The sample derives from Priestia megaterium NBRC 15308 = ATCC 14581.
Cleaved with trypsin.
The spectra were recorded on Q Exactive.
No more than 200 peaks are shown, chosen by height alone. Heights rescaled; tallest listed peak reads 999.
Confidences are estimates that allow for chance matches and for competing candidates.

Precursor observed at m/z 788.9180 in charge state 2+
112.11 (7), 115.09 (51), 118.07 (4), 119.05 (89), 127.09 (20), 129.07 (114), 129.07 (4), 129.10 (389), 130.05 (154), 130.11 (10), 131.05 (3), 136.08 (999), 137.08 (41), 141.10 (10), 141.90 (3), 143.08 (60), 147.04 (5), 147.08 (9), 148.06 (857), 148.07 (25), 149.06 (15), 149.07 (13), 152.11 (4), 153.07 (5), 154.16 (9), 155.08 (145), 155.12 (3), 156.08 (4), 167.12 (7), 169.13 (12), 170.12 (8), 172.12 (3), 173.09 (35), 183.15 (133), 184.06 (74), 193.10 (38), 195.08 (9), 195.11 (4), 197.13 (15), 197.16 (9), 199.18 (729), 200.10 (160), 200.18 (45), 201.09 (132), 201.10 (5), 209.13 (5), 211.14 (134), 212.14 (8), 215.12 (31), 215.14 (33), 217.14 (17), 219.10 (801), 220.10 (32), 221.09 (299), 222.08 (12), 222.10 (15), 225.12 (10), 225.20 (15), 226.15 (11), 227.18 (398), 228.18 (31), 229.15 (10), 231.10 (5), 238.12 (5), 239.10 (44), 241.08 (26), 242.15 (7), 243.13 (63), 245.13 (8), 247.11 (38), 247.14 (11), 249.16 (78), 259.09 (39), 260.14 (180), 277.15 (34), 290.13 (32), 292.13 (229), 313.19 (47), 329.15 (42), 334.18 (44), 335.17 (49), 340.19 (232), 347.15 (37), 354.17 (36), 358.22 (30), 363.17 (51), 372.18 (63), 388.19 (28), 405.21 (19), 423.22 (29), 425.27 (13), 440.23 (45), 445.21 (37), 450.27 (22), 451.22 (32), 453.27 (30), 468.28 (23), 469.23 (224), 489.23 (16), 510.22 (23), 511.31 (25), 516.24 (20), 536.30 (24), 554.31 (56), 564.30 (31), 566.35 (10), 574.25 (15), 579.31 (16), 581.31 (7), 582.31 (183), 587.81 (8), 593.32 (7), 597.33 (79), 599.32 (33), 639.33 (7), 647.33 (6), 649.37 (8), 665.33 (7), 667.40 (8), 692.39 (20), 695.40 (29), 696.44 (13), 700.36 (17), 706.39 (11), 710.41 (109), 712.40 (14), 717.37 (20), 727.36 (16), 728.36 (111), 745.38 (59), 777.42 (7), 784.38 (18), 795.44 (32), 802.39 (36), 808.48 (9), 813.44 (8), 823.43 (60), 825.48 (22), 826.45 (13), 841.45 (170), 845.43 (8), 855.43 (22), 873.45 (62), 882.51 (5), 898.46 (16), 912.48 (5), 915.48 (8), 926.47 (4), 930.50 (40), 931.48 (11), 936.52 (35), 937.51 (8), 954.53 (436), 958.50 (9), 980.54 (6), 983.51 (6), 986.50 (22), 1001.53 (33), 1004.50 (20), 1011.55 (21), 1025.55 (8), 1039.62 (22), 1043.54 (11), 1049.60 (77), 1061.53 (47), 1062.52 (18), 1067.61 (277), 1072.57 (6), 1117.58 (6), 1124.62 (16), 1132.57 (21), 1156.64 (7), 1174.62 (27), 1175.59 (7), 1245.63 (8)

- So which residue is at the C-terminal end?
  That is glutamate (E).

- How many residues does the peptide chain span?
  Residues: 14.

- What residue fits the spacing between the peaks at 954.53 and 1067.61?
  The gap is 113.08, which matches leucine or isoleucine (L/I), residue mass 113.08.

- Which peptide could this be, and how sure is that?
  IIMKPLEELYGAAE
Match confidence: 0.99

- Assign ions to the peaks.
  y_1 = 148.06 | y_2 = 219.10 | y_3 = 290.13 | y_4 = 347.15 | y_5 = 510.22 | b_2 = 227.18 | b_3 = 358.22 | b_6 = 696.44 | b_7 = 825.48 | b_8 = 954.53 | b_9 = 1067.61 | y_1-H2O = 130.05 | y_2-H2O = 201.09 | y_4-H2O = 329.15 | b_8-H2O = 936.52 | b_8-NH3 = 937.51 | b_9-H2O = 1049.60 | b_13-H2O++ = 706.39 | a_2 = 199.18 | a_9 = 1039.62 | internal AA-CO = 115.09 | internal GA = 129.07 | internal AA = 143.08 | internal PL-CO = 183.15 | internal YG-CO = 193.10 | internal GAA = 200.10 | internal PL = 211.14 | internal LE-CO = 215.14 | internal IM-CO = 217.14 | internal YG = 221.09 | internal LE-H2O = 225.12 | internal KP = 226.15 | internal EE-CO = 231.10 | internal EE-H2O = 241.08 | internal LE = 243.13 | internal IM = 245.13 | internal LY-CO = 249.16 | internal EE = 259.09 | internal MK = 260.14 | internal LY = 277.15 | internal YGA = 292.13 | internal LYG = 334.18 | internal PLE = 340.19 | internal LEE-H2O = 354.17 | internal YGAA = 363.17 | internal LEE = 372.18 | internal KPLE = 468.28 | internal PLEE = 469.23 | internal PLEEL = 582.31 | internal PLEELY = 745.38 | immonium Y = 136.08 | y_1-H2O 13C = 131.05 | immonium Y 13C = 137.08 | y_1 13C = 149.06 | a_2 13C = 200.18 | y_2 13C = 220.10 | internal YG 13C = 222.10 | b_2 13C = 228.18

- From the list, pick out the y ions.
  y1, y2, y3, y4 and y5.

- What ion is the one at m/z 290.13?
  The ion y_3 gives the peak at m/z 290.13; it corresponds to the last 3 residues (AAE), charge 1+.

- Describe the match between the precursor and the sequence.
  The calculated m/z equals 788.9182; accordingly, the error equals -0.2 ppm.

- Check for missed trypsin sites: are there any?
  Zero missed sites.